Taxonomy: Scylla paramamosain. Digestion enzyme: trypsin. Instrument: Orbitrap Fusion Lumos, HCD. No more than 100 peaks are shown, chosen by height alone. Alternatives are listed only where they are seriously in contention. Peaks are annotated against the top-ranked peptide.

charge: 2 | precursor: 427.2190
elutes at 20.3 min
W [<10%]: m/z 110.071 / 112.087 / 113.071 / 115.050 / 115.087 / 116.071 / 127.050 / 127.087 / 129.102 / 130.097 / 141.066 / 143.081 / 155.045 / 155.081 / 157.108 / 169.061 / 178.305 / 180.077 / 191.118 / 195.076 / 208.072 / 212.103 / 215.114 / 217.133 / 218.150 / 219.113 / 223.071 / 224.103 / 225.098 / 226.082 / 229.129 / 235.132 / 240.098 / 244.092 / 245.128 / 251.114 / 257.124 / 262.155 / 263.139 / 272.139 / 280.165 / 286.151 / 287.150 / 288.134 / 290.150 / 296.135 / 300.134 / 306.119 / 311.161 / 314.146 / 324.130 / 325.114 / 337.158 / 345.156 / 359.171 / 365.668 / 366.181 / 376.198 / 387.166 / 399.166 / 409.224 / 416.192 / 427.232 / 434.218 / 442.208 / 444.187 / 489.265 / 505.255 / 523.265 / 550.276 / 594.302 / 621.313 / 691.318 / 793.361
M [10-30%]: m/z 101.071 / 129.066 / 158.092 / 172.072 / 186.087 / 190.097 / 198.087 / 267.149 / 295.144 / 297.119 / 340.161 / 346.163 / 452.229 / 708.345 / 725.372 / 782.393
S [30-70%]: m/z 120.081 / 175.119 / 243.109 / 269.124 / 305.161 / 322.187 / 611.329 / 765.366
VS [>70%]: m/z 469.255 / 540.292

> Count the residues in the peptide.
Residues: 8.

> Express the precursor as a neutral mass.
Mass (neutral) 852.423 Da, computed as (m/z − 1.00728) × 2.

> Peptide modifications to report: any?
No, none to report.

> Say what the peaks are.
y_4+ = 540.29, y_3+ = 469.26, y_5+ = 611.33, y_1+ = 175.12, y_2-NH3+ = 305.16, immonium F = 120.08, b_3+ = 243.11, y_7-NH3+ = 765.37, y_2+ = 322.19, y_1-NH3+ = 158.09, y_7+ = 782.39, b_2+ = 129.07, y_3-NH3+ = 452.23, internal FF-CO = 267.15, internal GN = 172.07, y_6+ = 725.37, b_4-NH3+ = 297.12, y_6-NH3+ = 708.35, a_2+ = 101.07, internal NA = 186.09, internal FF = 295.14, internal AF-CO = 191.12, b_4+ = 314.15, internal AF = 219.11, b_3-NH3+ = 226.08, internal NAA = 257.12, y_4-NH3+ = 523.27, internal AAF = 290.15, internal AA-CO = 115.09, a_4+ = 286.15, immonium R-NH3 = 112.09, y_5-NH3+ = 594.30, a_3+ = 215.11, internal AA = 143.08, b_3-H2O+ = 225.10, y_1-H2O+ = 157.11, b_4-H2O+ = 296.14, internal AFF = 366.18

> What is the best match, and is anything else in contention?
AGNAAFFR, 0.99

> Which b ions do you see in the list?
b2, b3 and b4.

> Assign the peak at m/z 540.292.
The peak at m/z 540.292 is assigned to y_4+, which represents the last 4 residues (AFFR), charge 1+.

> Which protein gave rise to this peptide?
Tyrosinase copper-binding domain-containing protein (O3P69_015398, A0AAW0T4D3), residues 122 to 129 (shared; other genes: 5).